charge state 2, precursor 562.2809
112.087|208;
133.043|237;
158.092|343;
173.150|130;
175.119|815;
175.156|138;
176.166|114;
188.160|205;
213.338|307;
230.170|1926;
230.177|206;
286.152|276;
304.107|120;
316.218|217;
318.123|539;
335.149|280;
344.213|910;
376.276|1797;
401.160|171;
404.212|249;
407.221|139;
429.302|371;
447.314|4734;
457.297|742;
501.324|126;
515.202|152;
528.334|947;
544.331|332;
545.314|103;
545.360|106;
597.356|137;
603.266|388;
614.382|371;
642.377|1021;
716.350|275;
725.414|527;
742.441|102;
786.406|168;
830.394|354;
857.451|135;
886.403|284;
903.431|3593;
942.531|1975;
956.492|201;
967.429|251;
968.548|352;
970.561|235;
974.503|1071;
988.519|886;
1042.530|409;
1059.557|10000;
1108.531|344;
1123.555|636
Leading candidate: (tmt)-NIANM(ox)C(cam)R 99%
Elemental formula: C41[13C]4H79N14[15N]O14S2 | Mass error: -0.4 ppm | Matched intensity: 26% | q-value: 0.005 | Species: Homo sapiens | Precursor neutral mass: 1122.547 Da | Order taken from the database: none
Annotation: 112.087 [imm(R-NH3)], 133.043 [imm(C(cam))], 158.092 [y1-NH3], 175.119 [y1], 230.170 [whole tag], 316.218 [a1], 318.123 [y2-NH3], 335.149 [y2], 344.213 [b1], 429.302 [a2], 457.297 [b2], 528.334 [b3], 603.266 [y5-CH4SO], 614.382 [a4], 642.377 [b4], 716.350 [y6-CH4SO], 725.414 [b5-CH4SO], 1123.555 [precursor]

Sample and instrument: Organism(s): Homo sapiens. Experimental condition: material: esophageal biopsy; multiplexed: Barrett's esophagus, paired adjacent normal and non-Barrett's control biopsies. Digest: trypsin. The spectra were recorded on Q Exactive HF-X. Multiply charged fragments may be listed at their singly charged m/z, since the data were charge-deconvoluted.